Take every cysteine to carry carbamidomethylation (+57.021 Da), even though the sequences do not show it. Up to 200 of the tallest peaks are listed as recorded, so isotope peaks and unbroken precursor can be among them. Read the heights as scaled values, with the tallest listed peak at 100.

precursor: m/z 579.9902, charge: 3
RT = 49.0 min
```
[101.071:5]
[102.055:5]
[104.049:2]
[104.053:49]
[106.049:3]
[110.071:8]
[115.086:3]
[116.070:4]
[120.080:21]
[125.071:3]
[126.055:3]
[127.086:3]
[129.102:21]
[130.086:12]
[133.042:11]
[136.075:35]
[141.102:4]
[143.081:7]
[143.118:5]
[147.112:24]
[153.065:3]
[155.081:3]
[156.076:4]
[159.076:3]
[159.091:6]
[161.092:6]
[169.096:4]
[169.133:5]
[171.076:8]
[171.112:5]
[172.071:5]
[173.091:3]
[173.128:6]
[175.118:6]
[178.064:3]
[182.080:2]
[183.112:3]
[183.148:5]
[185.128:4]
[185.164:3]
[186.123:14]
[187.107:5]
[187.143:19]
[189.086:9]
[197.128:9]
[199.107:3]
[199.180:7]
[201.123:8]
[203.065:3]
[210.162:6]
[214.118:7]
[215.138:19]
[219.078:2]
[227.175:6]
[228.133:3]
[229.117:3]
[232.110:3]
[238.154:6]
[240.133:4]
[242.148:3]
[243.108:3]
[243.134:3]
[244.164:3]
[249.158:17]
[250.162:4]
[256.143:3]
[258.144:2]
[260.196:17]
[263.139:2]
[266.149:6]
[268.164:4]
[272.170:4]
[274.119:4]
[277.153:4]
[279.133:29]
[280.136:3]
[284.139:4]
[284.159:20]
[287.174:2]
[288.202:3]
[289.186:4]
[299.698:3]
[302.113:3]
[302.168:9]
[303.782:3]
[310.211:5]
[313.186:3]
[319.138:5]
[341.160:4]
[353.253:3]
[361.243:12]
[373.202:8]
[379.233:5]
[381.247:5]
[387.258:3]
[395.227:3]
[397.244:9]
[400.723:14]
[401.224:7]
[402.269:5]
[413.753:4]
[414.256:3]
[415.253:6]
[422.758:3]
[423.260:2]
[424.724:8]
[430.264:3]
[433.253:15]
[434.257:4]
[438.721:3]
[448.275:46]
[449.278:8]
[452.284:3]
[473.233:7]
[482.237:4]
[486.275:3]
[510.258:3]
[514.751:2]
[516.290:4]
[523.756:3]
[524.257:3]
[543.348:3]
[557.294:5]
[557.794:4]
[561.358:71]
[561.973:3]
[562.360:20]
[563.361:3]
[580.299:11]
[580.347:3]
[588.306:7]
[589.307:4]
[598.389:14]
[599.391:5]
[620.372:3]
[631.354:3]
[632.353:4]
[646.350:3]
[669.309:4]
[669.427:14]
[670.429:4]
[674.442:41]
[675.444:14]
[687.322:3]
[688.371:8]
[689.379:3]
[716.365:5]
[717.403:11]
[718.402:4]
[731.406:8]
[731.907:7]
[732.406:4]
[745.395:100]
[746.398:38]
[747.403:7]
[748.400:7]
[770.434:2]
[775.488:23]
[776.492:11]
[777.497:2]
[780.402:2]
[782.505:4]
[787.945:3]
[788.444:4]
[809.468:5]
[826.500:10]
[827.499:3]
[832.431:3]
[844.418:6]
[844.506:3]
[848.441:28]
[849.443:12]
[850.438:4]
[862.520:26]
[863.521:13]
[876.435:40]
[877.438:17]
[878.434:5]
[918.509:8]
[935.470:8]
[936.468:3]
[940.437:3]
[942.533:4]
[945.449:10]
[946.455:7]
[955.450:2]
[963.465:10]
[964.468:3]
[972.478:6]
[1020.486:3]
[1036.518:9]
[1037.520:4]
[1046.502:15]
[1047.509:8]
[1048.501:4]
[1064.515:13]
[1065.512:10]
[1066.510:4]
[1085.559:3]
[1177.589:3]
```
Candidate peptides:
  YIRPTGGMSTIISTLK	almost certain, 99%
Formula: C77H132N20O23S
Intensity explained: 66%
Cleavages seen: 14 of 15
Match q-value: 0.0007
Protein: Amine oxidase (LOC116296883, A0A6P8HWT9)
Stretches of unproven order: P4-T5
Peak annotations:
m/z 147.112: y1
m/z 260.196: y2
m/z 361.243: y3
m/z 448.275: y4
m/z 561.358: y5
m/z 674.442: y6
m/z 775.488: y7
m/z 862.520: y8
m/z 731.406: y14++
m/z 787.945: y15++
m/z 277.153: b2
m/z 433.253: b3
m/z 631.354: b5
m/z 688.371: b6
m/z 745.395: b7
m/z 373.202: b7++
m/z 876.435: b8
m/z 438.721: b8++
m/z 963.465: b9
m/z 482.237: b9++
m/z 1064.515: b10
m/z 1177.589: b11
m/z 129.102: y1-H2O
m/z 130.086: y1-NH3
m/z 430.264: y4-H2O
m/z 543.348: y5-H2O
m/z 844.506: y8-H2O
m/z 422.758: y8-H2O++
m/z 945.449: b9-H2O
m/z 473.233: b9-H2O++
m/z 1046.502: b10-H2O
m/z 523.756: b10-H2O++
m/z 249.158: a2
m/z 717.403: a7
m/z 848.441: a8
m/z 935.470: a9
m/z 1036.518: a10
m/z 159.076: int TG
m/z 161.092: int ST-CO
m/z 171.076: int ST-H2O
m/z 171.112: int PT-CO
m/z 173.128: int IS-CO
m/z 183.112: int IS-H2O
m/z 187.143: int TI-CO
m/z 189.086: int ST
m/z 197.128: int TI-H2O
m/z 199.107: int PT
m/z 199.180: int II-CO
m/z 201.123: int IS
m/z 215.138: int TI
m/z 219.078: int MS
m/z 227.175: int II
m/z 284.159: int STI-H2O
m/z 302.168: int STI
m/z 415.253: int STII
m/z 104.053: imm M
m/z 136.075: imm Y
m/z 250.162: a2 isotope
m/z 423.260: y8-H2O++ isotope
m/z 434.257: b3 isotope
m/z 449.278: y4 isotope
m/z 524.257: b10-H2O++ isotope
m/z 562.360: y5 isotope
m/z 563.361: y5 2nd isotope
m/z 675.444: y6 isotope
m/z 689.379: b6 isotope
m/z 718.402: a7 isotope
m/z 731.907: y14++ isotope
m/z 732.406: y14++ 2nd isotope
m/z 746.398: b7 isotope
m/z 747.403: b7 2nd isotope
m/z 776.492: y7 isotope
m/z 777.497: y7 2nd isotope
m/z 788.444: y15++ isotope
m/z 849.443: a8 isotope
m/z 850.438: a8 2nd isotope
m/z 863.521: y8 isotope
m/z 877.438: b8 isotope
m/z 878.434: b8 2nd isotope
m/z 936.468: a9 isotope
m/z 946.455: b9-H2O isotope
m/z 964.468: b9 isotope
m/z 1037.520: a10 isotope
m/z 1047.509: b10-H2O isotope
m/z 1065.512: b10 isotope
m/z 1066.510: b10 2nd isotope

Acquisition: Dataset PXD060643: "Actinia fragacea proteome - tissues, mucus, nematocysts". Source species: Actinia fragacea. Sample details: extract: SDT buffer protein extract, trypsin digest. The digesting enzyme was trypsin. Instrument used: Q Exactive HF. Fragmentation used: HCD.